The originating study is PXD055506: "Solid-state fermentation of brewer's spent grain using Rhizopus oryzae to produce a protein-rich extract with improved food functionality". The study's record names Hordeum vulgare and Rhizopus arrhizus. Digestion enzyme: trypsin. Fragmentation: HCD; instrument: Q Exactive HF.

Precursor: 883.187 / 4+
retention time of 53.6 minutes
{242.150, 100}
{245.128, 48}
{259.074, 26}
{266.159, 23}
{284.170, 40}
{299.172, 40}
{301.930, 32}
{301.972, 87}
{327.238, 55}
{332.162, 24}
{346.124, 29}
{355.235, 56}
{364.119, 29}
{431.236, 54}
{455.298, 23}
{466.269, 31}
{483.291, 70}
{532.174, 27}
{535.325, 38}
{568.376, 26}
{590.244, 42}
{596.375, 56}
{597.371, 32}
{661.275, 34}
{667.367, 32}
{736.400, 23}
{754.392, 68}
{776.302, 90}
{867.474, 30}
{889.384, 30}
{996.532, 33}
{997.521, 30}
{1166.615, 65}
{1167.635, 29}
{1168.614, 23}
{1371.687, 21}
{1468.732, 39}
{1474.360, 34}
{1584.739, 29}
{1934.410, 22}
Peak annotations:
m/z 242.15: b3
m/z 245.13: internal PF
m/z 266.16: y2-H2O
m/z 284.17: y2
m/z 299.17: internal GLQ
m/z 327.24: a4
m/z 346.12: internal SEE
m/z 355.24: b4
m/z 364.12: internal SEM[+15.9949]
m/z 431.24: y3
m/z 455.30: a5
m/z 466.27: b5-NH3
m/z 483.29: b5
m/z 568.38: a6
m/z 590.24: internal PFSEE
m/z 596.38: b6
m/z 667.37: y5
m/z 736.40: y6-H2O
m/z 754.39: y6
m/z 867.47: y7
m/z 996.53: y8
m/z 1166.62: y10
m/z 1371.69: b13
m/z 1468.73: y13
Possible peptides:
#1 ALGLQLPFSEEADLSEM[+15.9949]VDSSQGLEISHVFHK (90%)
Molecular formula: C155H241N39O53S; Theoretical neutral mass: 3528.7083 Da; Explained intensity: 64%; Cleavages seen: 13 of 31; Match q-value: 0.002; Organism: Hordeum vulgare; Stretches of unproven order: A1-G3, P7-D13, L14-D19, S20-Q22, G23-L24, H28-V29, H31-K32